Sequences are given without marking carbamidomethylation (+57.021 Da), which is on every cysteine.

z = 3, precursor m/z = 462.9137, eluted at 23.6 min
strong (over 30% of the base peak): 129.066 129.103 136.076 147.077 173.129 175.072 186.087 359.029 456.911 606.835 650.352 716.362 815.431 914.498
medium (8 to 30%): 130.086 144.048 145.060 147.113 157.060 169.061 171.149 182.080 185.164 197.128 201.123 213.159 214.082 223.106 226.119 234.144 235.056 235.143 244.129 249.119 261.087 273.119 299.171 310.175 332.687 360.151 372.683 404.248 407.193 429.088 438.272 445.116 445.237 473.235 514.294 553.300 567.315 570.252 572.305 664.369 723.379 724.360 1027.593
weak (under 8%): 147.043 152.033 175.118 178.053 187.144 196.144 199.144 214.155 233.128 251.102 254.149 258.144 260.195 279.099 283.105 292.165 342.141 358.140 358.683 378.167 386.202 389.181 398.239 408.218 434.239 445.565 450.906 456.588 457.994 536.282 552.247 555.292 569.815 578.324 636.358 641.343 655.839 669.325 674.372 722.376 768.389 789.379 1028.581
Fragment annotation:
- 147.113: y1 +K
- 310.175: y2 +Y
- 438.272: y3 +K
- 553.300: y4 +D
- 716.362: y5 +Y
- 358.683: y5++
- 815.431: y6 +V
- 408.218: y6++
- 914.498: y7 +V
- 514.294: y8++ +I
- 578.324: y9++ +Q
- 606.835: y10++ +G
- 650.352: y11++ +S
- 175.072: b2 +SS
- 360.151: b4 +GQ
- 473.235: b5 +I
- 572.305: b6 +V
- 129.103: y1-H2O
- 130.086: y1-NH3
- 292.165: y2-H2O
- 569.815: y9-NH3++
- 641.343: y11-H2O++
- 157.060: b2-H2O
- 214.082: b3-H2O
- 342.141: b4-H2O
- 147.077: a2
- 456.911: parent-H2O+++
- 145.060: int(SG)
- 171.149: int(VV-CO)
- 185.164: int(IV-CO)
- 186.087: int(GQ)
- 199.144: int(VV)
- 213.159: int(IV)
- 244.129: int(DK)
- 251.102: int(YD-CO)
- 273.119: int(SGQ)
- 279.099: int(YD)
- 299.171: int(GQI)
- 378.167: int(VYD)
- 386.202: int(SGQI)
- 398.239: int(GQIV)
- 407.193: int(YDK)
- 570.252: int(YDKY)
- 136.076: immonium Y
Match: SSGQIVVYDKYK, probability 99%
PTMs: none | Calculated mass: 1385.7191 Da | Explained intensity: 67% | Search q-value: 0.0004 | Source protein: Comitin (comA, Q03380) | Species: Dictyostelium discoideum | Precursor neutral mass: 1385.719 Da

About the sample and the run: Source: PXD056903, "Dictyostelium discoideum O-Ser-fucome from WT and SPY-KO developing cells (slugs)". Species sampled: Dictyostelium discoideum. Recorded for this sample: strain: AX3; genotype: wild type; treatment: immunoprecipitation with anti-O-Ser-fucose antibody; extract: anti-FOS immunoprecipitate. The protease here was trypsin. Acquisition: HCD on Q Exactive Plus.